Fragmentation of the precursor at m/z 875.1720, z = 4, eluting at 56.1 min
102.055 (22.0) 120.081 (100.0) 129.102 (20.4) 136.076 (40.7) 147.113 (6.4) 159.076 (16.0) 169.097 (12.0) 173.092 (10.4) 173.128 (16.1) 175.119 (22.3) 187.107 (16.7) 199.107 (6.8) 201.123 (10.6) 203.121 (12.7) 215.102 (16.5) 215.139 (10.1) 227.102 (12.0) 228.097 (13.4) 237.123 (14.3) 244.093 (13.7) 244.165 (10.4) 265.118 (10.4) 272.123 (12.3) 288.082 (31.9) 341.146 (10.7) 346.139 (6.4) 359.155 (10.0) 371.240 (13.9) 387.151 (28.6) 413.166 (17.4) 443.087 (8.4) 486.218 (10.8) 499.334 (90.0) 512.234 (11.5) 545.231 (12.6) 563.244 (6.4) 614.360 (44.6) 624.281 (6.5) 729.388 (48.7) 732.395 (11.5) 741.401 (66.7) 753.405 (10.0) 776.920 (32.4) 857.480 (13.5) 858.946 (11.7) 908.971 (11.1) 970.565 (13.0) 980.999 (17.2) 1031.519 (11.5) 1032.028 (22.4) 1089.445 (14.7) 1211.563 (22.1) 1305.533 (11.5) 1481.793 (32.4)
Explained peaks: 102.055: imm(E) | 120.081: imm(F) | 136.076: imm(Y) | 159.076: internal TG | 169.097: internal AP | 173.128: internal SL-CO | 175.119: y1 | 187.107: a2 | 199.107: internal PE-CO | 201.123: internal SL | 215.102: b2 | 215.139: internal IT | 227.102: internal PE | 237.123: internal TY-CO | 244.093: internal NE | 265.118: internal TY | 272.123: b3 | 288.082: internal DGD | 359.155: a4 | 371.240: y3 | 387.151: b4 | 413.166: internal PEGE | 486.218: b5 | 499.334: y4 | 512.234: internal PEGEV | 614.360: y5 | 729.388: y6 | 732.395: y13-H2O²⁺ | 741.401: y13²⁺ | 776.920: y14²⁺ | 857.480: y7 | 908.971: y16²⁺ | 970.565: y8 | 980.999: y18²⁺ | 1031.519: y19²⁺ | 1032.028: y19²⁺+i | 1089.445: b10 | 1305.533: b12-H2O | 1481.793: y13
Suggested sequence: VDGDVC[+57.0215]SLNEFSITGSTYAPEGEVLKN[+0.9840]DKPVR
ID confidence: 0.98
Competing matches: -
Modified residues: carbamidomethylation on C6 and deamidation on N27
Elemental formula: C150H237N39O55S
Theoretical neutral mass: 3496.6668 Da
Species: Mus musculus
Measured neutral mass: 3496.659 Da
Residues the ladder does not order: V1-D2, C6-E10, F11-I13, G15-S16, T17-Y18, P20-V24, P30-V31

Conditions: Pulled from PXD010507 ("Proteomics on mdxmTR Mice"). Species: Mus musculus. Muscle homogenised in ammonium bicarbonate, desalted, RapiGest denaturation, TCEP reduction, iodoacetamide alkylation, overnight trypsin digestion; nano-LC (Ultimate 3000, 120 min) on Q Exactive, DDA top-10, HCD NCE 30. Sample conditions: strain: mdxmTR; material: skeletal muscle. Proteins were subjected to digestion with trypsin. Tandem mass spectra were obtained on Q Exactive.